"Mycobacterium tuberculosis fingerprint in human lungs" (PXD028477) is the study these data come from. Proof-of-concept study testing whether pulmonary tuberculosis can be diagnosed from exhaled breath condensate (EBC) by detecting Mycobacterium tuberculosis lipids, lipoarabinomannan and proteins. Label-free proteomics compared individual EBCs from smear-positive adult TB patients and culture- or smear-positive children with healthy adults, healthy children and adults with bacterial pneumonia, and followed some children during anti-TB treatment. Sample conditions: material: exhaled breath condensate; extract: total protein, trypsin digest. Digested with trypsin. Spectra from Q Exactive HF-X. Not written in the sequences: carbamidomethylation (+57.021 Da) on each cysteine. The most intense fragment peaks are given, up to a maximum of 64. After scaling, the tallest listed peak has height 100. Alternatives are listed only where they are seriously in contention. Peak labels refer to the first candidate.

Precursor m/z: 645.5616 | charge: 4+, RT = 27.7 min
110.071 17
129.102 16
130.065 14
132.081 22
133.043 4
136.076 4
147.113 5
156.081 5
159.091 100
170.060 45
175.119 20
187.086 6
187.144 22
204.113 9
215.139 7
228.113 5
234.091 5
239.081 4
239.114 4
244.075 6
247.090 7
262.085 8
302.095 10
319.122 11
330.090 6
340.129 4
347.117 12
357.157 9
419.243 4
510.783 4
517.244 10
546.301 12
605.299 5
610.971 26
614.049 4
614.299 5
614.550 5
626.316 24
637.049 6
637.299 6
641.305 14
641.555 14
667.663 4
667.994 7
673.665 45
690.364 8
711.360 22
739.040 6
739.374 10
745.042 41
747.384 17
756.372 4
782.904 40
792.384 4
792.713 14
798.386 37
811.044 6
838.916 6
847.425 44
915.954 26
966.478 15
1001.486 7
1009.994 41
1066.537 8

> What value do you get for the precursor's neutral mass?
Result 2578.217 Da; calc: (m/z − 1.00728) × 4.

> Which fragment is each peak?
110.071 is H immonium, 133.043 is C(cam) immonium, 159.091 is W immonium, 175.119 is y1+, 187.144 is internal TI-CO, 215.139 is internal TI, 234.091 is internal CT-CO, 239.114 is internal TH, 244.075 is internal CT-H2O, 262.085 is internal CT, 319.122 is a2+, 347.117 is b2+, 510.783 is y8++, 546.301 is y9++, 610.971 is y15+++, 626.316 is y10++, 641.305 is p-NH3++++, 641.555 is p-NH3++++ M+1, 673.665 is y17+++, 690.364 is y11++, 711.360 is y18+++, 745.042 is y19+++, 747.384 is y12++, 782.904 is y13++, 798.386 is y20+++, 838.916 is y14-NH3++, 847.425 is y14++, 915.954 is y15++, 966.478 is y16++, 1001.486 is y17-NH3++, 1009.994 is y17++, 1066.537 is y18++

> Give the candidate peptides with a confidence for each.
WCTISTHEANKCASFRENVLR
Chance of being right: 0.99

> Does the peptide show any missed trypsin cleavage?
2, namely after K11 and R16.

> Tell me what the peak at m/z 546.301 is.
It is y9++ at m/z 546.301: the last 9 residues (ASFRENVLR), charge 2+.

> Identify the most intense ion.
It is W immonium at m/z 159.091: the immonium ion of tryptophan.

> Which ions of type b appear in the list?
b2.